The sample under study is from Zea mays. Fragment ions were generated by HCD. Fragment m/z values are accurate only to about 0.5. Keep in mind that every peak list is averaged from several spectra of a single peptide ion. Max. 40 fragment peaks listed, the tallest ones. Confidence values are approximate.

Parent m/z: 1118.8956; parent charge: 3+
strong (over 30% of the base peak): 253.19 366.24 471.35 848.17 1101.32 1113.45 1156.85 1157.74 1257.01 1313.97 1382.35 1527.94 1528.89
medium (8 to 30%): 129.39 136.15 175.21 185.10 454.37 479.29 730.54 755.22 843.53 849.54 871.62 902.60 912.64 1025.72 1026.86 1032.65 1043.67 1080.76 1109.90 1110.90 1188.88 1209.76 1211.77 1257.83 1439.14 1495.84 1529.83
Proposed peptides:
  DHILNHLSIPAAC(+57.02)FTHPEISMVGLTEPQAR (prob. 90%)
Chemical formula: C147H232N42O44S2
Monoisotopic mass: 3353.6649 Da
Matched intensity: 59%
Order not shown by the fragments: N5-H6, S8-I9, P10-A11, A12-H16, P17-I19, S20-V22, L24-E26, P27-A29
Peak assignments: 175.21: y1; 253.19: b2; 366.24: b3; 454.37: y4-NH3; 471.35: y4; 479.29: b4; 730.54: b6; 843.53: b7; 848.17: b23^3; 871.62: y8; 902.60: a8; 912.64: b8-H2O; 1025.72: b9-H2O; 1043.67: b9; 1080.76: y29^3; 1156.85: y21^2; 1188.88: y11; 1211.77: b11; 1257.01: y23^2; 1439.14: y26^2; 1527.94: y14; 1528.89: y14 13C